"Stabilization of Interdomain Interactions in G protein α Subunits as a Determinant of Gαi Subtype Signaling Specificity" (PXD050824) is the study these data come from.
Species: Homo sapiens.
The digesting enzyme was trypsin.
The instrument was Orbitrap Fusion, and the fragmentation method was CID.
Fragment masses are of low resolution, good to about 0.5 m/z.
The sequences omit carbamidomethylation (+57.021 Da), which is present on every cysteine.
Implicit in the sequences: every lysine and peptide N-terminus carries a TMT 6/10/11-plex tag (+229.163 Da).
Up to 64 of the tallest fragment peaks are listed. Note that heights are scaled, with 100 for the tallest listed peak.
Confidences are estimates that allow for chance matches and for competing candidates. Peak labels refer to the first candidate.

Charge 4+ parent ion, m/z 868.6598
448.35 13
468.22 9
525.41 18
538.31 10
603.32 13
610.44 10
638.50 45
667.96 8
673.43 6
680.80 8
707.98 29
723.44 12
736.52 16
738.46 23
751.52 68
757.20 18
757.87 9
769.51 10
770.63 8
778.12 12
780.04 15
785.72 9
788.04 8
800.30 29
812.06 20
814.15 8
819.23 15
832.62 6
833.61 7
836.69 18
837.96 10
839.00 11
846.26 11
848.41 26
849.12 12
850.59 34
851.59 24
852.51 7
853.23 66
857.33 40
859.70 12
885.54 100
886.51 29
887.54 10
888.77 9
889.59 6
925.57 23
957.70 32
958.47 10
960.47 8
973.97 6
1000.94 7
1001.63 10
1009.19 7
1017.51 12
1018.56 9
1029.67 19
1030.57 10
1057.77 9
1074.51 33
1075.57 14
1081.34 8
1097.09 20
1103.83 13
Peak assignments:
448.35 → b2
603.32 → y6
673.43 → b4
707.98 → y17 2+
736.52 → y18 2+
780.04 → y19 2+
788.04 → y26 3+
812.06 → b12 2+
846.26 → y9
848.41 → y20 2+
885.54 → b6
886.51 → b6 iso1
925.57 → y22 2+
957.70 → b15 2+
960.47 → y11
1000.94 → b16 2+
1017.51 → y12
1018.56 → y12 iso1
1029.67 → b17 2+
1074.51 → y13
1075.57 → y13 iso1
1103.83 → y25 2+
Possible sequences:
1) AFPQPDPQRPQMPGHSGPGGEGGGGGGEGWGAGR	very high
Modifications: only the fixed ones; Precursor mass error: -0.7 ppm; Intensity explained: 40%; Backbone bonds with an ion: 15 of 33